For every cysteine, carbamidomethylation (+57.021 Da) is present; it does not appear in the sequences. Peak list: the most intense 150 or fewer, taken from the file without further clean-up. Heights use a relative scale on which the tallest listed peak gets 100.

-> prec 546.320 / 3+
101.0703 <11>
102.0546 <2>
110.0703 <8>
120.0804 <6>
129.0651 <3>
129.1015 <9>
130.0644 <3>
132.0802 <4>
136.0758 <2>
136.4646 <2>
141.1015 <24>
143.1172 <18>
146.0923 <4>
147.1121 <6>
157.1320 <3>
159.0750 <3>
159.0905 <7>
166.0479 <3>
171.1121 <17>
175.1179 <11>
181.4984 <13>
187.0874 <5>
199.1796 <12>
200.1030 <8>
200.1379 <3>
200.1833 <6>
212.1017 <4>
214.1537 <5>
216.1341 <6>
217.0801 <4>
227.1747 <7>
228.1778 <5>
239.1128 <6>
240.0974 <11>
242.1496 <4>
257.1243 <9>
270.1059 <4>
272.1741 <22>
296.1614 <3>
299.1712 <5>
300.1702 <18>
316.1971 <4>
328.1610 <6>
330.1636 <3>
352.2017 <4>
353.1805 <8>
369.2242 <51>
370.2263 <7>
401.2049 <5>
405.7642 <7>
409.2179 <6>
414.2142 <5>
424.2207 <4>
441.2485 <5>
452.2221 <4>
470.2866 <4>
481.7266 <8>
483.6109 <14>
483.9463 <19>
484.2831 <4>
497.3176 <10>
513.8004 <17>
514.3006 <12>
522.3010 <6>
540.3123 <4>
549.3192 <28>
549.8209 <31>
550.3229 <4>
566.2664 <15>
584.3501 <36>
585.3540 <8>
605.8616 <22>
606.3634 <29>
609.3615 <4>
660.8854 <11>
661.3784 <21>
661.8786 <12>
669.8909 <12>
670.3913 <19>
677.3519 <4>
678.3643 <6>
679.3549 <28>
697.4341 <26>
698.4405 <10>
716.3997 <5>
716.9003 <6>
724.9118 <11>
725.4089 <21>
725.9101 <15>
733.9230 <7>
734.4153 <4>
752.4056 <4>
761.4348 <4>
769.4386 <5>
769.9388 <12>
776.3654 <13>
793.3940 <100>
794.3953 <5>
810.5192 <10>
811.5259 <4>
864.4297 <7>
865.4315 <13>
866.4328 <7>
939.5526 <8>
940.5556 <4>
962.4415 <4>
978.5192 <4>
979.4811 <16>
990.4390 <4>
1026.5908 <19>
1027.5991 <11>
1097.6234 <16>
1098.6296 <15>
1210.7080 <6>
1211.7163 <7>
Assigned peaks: 175.1179 = y1 +R | 272.1741 = y2 +P | 369.2242 = y3 +P | 497.3176 = y4 +K | 584.3501 = y5 +S | 697.4341 = y6 +L | 810.5192 = y7 +L | 405.7642 = y7^2 | 939.5526 = y8 +E | 470.2866 = y8^2 | 1026.5908 = y9 +S | 513.8004 = y9^2 | 1097.6234 = y10 +A | 549.3192 = y10^2 | 1210.7080 = y11 +L | 605.8616 = y11^2 | 669.8909 = y12^2 +Q | 733.9230 = y13^2 +Q | 769.4386 = y14^2 +A | 171.1121 = b2 +VA | 299.1712 = b3 +Q | 540.3123 = b5 +QL | 352.2017 = y3-NH3 | 660.8854 = y12-H2O^2 | 661.3784 = y12-NH3^2 | 724.9118 = y13-H2O^2 | 725.4089 = y13-NH3^2 | 409.2179 = b4-H2O | 522.3010 = b5-H2O | 143.1172 = a2 | 159.0750 = int. AS | 199.1796 = int. LL-CO | 200.1030 = int. AQ | 214.1537 = int. QL-CO | 216.1341 = int. SK | 217.0801 = int. SE | 227.1747 = int. LL | 242.1496 = int. QL | 257.1243 = int. QQ | 328.1610 = int. AQQ | 330.1636 = int. SEL | 401.2049 = int. LASE | 441.2485 = int. AQQL | 101.0703 = imm Q | 102.0546 = imm E | 370.2263 = y3+i | 514.3006 = y9^2+i | 549.8209 = y10^2+i | 550.3229 = y10^2+2i | 585.3540 = y5+i | 606.3634 = y11^2+i | 661.8786 = y12-NH3^2+i | 670.3913 = y12^2+i | 698.4405 = y6+i | 725.9101 = y13-NH3^2+i | 811.5259 = y7+i | 940.5556 = y8+i | 1027.5991 = y9+i | 1098.6296 = y10+i | 1211.7163 = y11+i
Likeliest peptide: VAQQLASELLSKPPR
ID confidence: 99%
Other contenders: none close
Modifications: none; Formula: C72H125N21O22; Calculated monoisotopic mass: 1635.9308 Da; Matched intensity: 59%; Bond coverage: 14 of 14; Order not shown by the fragments: none
Looks chimeric with: LWNLNNYR, charge 2, m/z 546.78; its peaks: 300.1702 = b2 | 414.2142 = b3 | 452.2221 = y3 | 566.2664 = y4 | 679.3549 = y5 | 793.3940 = y6

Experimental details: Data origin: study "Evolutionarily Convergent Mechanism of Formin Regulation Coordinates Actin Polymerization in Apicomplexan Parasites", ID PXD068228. Sample organism: Toxoplasma gondii ME49. Conditions of this sample: strain: ME49; extract: in-gel tryptic digest. For digestion, trypsin was used. The experiment used Orbitrap Eclipse as its mass spectrometer.